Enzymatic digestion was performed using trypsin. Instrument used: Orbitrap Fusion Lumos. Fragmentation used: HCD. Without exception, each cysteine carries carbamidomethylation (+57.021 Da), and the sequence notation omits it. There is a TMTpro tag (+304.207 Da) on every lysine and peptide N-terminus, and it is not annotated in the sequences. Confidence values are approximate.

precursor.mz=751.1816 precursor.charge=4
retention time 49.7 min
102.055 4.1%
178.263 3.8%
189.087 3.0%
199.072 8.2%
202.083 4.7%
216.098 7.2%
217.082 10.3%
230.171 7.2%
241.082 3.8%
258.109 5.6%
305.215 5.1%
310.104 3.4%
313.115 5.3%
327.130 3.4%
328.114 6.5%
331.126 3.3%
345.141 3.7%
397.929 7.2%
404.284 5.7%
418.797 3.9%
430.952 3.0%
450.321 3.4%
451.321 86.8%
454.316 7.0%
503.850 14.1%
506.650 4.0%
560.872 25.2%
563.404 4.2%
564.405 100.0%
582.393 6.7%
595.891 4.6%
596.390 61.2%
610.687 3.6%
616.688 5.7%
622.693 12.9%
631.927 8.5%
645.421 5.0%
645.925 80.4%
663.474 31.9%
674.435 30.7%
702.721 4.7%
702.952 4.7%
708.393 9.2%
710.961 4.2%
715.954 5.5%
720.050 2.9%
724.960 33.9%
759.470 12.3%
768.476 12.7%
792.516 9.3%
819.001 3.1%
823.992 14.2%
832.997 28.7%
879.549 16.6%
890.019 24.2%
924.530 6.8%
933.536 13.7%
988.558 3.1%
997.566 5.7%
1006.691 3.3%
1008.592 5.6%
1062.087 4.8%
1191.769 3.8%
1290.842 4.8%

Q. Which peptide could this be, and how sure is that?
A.
* VKAVNAVGTSENSQESEVIK | 99%

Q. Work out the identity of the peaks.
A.
564.41 y2
451.32 y1
645.93 b7++
596.39 b6++
724.96 b9++
663.47 y3
674.44 b8++
833.00 b11++
560.87 b5++
890.02 b12++
879.55 y5
823.99 b11-H2O++
503.85 b4++
933.54 b13++
768.48 b10++
759.47 b10-H2O++
217.08 int(SE)
792.52 y4
199.07 int(SE-H2O)
216.10 int(SQ)
454.32 b3++
924.53 b13-H2O++
997.57 b14++
404.28 b1
1008.59 y6
258.11 int(QE)
715.95 b9-H2O++
313.12 int(SEN-H2O)
305.22 cleaved tag
1290.84 b7
1062.09 b15++
202.08 int(NS)
102.06 immonium E
418.80 b2++
1191.77 b6
345.14 int(SQE)
327.13 int(SQE-H2O)
331.13 int(SEN)
1006.69 b4
988.56 b14-H2O++
189.09 int(TS)

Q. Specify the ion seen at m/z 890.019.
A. Ion: b12++. m/z: 890.019. Corresponds to the first 12 residues (VKAVNAVGTSEN), charge 2+.

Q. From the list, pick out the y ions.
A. y1, y2, y3, y4, y5 and y6.